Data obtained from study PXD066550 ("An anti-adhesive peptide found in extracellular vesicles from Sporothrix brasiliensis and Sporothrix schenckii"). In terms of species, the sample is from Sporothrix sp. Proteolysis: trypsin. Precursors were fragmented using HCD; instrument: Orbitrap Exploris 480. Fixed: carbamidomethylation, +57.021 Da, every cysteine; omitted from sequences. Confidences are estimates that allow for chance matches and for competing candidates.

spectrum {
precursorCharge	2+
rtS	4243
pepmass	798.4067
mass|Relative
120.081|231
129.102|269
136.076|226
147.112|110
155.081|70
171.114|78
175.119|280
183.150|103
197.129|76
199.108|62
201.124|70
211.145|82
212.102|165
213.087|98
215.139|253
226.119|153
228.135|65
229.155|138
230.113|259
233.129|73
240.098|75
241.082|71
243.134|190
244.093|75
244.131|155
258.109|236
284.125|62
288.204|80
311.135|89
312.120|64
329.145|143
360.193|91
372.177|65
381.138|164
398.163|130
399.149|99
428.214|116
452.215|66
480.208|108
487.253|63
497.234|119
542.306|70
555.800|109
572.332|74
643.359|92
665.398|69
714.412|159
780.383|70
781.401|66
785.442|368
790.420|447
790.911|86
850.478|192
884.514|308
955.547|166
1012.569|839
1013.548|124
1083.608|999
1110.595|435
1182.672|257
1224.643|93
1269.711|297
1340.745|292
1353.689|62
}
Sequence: LEENPYGQLTYIR, probability 99%
PTMs: none
Calculated monoisotopic mass: 1594.7991 Da
Backbone bonds with an ion: 8 of 12
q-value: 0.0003
Order not fixed by the main ion series: L1-E2, G7-Q8, L9-Y11
Annotated peaks: 175.119 is y(1)+, 288.204 is y(2)+, 665.398 is y(5)+, 850.478 is y(7)+, 1013.548 is y(8)+, 1110.595 is y(9)+, 555.800 is y(9)++, 1224.643 is y(10)+, 1353.689 is y(11)+, 243.134 is b(2)+, 372.177 is b(3)+, 215.139 is a(2)+, 136.076 is Imm-Y